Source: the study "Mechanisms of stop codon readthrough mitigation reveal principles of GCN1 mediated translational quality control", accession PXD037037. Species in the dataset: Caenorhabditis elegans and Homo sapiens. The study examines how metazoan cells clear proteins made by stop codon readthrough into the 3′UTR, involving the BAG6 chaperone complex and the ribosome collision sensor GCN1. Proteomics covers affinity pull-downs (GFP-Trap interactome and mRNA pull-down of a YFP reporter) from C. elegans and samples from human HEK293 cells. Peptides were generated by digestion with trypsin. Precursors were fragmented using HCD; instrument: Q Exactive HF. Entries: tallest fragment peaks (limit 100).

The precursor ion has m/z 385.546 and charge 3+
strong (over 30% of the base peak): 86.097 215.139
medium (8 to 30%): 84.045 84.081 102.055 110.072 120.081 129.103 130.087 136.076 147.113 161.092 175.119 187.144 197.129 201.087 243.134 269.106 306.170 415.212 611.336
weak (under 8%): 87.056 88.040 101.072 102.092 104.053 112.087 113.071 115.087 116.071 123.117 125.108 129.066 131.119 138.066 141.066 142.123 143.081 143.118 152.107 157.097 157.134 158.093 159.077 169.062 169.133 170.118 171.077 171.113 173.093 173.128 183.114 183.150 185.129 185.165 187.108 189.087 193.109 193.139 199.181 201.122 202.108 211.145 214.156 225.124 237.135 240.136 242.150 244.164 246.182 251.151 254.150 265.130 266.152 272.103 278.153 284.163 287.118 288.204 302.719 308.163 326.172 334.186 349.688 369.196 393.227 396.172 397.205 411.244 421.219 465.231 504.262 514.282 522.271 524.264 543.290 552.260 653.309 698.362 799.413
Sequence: LELTSPVHMK [almost certain]
Modifications: none; Formula: C51H87N13O15S; Calculated mass: 1153.6165 Da; Matched intensity: 67%; Cleavages seen: 8 of 9; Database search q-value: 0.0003; Residues the ladder does not order: L1-E2
Labelled peaks: 86.097 is Imm-L/I, 215.139 is a2, 110.072 is Imm-H, 415.212 is y3, 243.134 is b2, 197.129 is internal PV, 611.336 is y5, 147.113 is y1, 129.103 is y1-18, 84.081 is Imm-K-17, 102.055 is Imm-E, 306.170 is y5(2+), 130.087 is y1-17, 269.106 is internal HM, 161.092 is internal TS-28, 84.045 is Imm-E-18, 698.362 is y6, 799.413 is y7, 334.186 is internal PVH, 169.133 is internal PV-28, 189.087 is internal TS, 171.077 is internal TS-18, 278.153 is y2, 514.282 is y4, 225.124 is b2-18, 421.219 is internal SPVH, 284.163 is internal SPV, 237.135 is internal VH, 349.688 is y6(2+), 104.053 is Imm-M, 465.231 is internal PVHM, 266.152 is internal SPV-18